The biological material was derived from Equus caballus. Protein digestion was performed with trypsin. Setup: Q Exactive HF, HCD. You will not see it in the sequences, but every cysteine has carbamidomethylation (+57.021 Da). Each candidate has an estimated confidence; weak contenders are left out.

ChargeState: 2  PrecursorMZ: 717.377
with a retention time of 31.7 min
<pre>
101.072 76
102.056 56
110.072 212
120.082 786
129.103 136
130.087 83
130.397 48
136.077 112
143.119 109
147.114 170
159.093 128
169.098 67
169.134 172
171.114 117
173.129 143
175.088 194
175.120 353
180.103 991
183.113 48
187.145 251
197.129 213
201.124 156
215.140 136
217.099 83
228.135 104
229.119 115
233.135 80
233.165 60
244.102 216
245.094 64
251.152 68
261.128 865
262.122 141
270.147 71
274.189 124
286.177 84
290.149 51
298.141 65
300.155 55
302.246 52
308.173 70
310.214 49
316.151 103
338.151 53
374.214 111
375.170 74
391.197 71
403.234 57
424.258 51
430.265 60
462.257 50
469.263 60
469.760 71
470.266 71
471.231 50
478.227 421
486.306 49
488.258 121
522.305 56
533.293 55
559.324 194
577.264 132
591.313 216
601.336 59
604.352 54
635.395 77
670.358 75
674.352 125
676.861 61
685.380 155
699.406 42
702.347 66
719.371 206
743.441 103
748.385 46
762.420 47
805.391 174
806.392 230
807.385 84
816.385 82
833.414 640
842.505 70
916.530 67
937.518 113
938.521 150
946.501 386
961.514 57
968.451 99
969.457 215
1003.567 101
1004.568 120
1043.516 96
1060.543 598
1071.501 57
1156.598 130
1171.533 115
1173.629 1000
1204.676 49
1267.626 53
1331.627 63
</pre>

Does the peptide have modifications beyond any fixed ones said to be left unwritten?
Yes, oxidation on M2.

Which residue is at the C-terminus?
R, that is, arginine.

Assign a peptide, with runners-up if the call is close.
LM[+15.9949]LNLNQISTDR
Certainty: confident, 99%

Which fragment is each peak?
101.072 -> Q immonium; 175.120 -> y1; 197.129 -> b2-CH4SO; 233.135 -> a2; 261.128 -> b2; 290.149 -> y2; 310.214 -> b3-CH4SO; 374.214 -> b3; 375.170 -> internal-M[+15.9949]LN; 391.197 -> y3; 424.258 -> b4-CH4SO; 471.231 -> b4-NH3; 478.227 -> y4; 488.258 -> b4; 591.313 -> y5; 601.336 -> b5; 685.380 -> p-CH4SO 2+; 702.347 -> y6-NH3; 719.371 -> y6; 816.385 -> y7-NH3; 833.414 -> y7; 938.521 -> b8-H2O; 946.501 -> y8; 1043.516 -> y9-NH3; 1060.543 -> y9; 1156.598 -> y10-NH3; 1173.629 -> y10

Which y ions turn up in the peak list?
y1, y2, y3, y4, y5, y6, y7, y8, y9 and y10.

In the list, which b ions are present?
b2, b3, b4 and b5.